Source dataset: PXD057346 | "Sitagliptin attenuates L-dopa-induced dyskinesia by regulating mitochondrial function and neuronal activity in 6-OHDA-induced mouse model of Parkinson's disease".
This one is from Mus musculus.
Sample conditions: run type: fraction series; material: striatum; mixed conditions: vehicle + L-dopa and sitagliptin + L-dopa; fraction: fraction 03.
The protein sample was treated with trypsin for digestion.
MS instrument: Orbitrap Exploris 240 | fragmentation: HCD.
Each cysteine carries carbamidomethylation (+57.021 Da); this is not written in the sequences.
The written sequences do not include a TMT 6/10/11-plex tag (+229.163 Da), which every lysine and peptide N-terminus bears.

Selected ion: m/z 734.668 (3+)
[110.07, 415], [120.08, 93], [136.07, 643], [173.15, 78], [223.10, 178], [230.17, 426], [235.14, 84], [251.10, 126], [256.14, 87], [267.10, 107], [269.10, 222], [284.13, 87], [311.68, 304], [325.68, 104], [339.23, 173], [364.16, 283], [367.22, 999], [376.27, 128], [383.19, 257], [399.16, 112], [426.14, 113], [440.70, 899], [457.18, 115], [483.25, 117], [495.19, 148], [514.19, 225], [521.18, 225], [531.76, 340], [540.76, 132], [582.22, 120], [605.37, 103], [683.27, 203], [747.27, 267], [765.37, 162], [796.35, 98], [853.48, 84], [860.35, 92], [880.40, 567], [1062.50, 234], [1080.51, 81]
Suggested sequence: HPWDDISYVLPEHM(+15.99)SM [strong]; or HPWDDISYVLPEHMSM(+15.99) [very weak]
The fragments leave the site open.
Chemical formula: C96[13C]4H145N22[15N]O29S2
Intensity explained: 83%
Bonds covered: 8 of 15
Source protein: ATP-citrate synthase (Acly, Q91V92)
Precursor neutral mass: 2200.982 Da
Peak labels under the best match:
m/z 110.07: immonium H
m/z 136.07: immonium Y
m/z 223.10: internal SY-CO
m/z 230.17: intact tag
m/z 251.10: internal SY
m/z 256.14: internal PW-CO
m/z 267.10: internal EH
m/z 284.13: internal PW
m/z 325.68: b(3)^2
m/z 339.23: a(1)
m/z 364.16: internal PEH
m/z 367.22: b(1)
m/z 383.19: b(4)^2
m/z 399.16: internal PWD
m/z 440.70: b(5)^2
m/z 457.18: y(4)-CH4SO
m/z 514.19: internal PWDD
m/z 521.18: y(4)
m/z 531.76: b(7)-H2O^2
m/z 540.76: b(7)^2
m/z 683.27: y(6)-CH4SO
m/z 747.27: y(6)
m/z 765.37: b(4)
m/z 796.35: y(7)-CH4SO
m/z 860.35: y(7)
m/z 880.40: b(5)
m/z 1062.50: b(7)-H2O
m/z 1080.51: b(7)